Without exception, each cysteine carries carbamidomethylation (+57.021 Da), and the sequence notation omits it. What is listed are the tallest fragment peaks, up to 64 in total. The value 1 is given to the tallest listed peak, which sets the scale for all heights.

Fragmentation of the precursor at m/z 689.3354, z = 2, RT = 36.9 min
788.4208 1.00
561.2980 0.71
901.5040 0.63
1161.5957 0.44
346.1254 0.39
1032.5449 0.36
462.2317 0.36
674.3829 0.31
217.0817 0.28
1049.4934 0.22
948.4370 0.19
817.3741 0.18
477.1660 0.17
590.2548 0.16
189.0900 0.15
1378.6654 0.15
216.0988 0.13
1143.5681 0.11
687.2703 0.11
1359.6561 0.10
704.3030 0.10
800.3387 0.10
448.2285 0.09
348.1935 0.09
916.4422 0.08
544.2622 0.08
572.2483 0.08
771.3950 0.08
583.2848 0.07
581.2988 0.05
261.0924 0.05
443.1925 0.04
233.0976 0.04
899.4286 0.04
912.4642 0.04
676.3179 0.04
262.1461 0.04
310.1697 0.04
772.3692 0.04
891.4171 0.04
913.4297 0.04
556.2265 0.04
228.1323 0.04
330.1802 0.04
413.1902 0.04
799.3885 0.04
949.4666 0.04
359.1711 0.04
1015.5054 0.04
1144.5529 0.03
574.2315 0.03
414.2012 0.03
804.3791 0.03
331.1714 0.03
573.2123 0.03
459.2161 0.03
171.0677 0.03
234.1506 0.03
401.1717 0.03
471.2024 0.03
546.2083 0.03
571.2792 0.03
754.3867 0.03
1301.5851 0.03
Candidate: SEEMLNIVNNSK (near certain, 99%)
Modifications: none | Monoisotopic mass: 1376.6606 Da | Mass error: -3.1 ppm | Matched intensity: 75% | Residues the ladder does not order: S1-E2, N10-K12
Matched peaks:
mz,ion
348.1935,y3 +NSK
462.2317,y4 +N
561.2980,y5 +V
674.3829,y6 +I
788.4208,y7 +N
901.5040,y8 +L
1032.5449,y9 +M
1161.5957,y10 +E
581.2988,y10 2+
217.0817,b2 +SE
346.1254,b3 +E
477.1660,b4 +M
590.2548,b5 +L
704.3030,b6 +N
817.3741,b7 +I
916.4422,b8 +V
330.1802,y3-H2O
771.3950,y7-NH3
1143.5681,y10-H2O
572.2483,b5-H2O
687.2703,b6-NH3
800.3387,b7-NH3
899.4286,b8-NH3
189.0900,a2
228.1323,int. LN
233.0976,int. EM-CO
261.0924,int. EM

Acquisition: The proteins were cleaved with trypsin.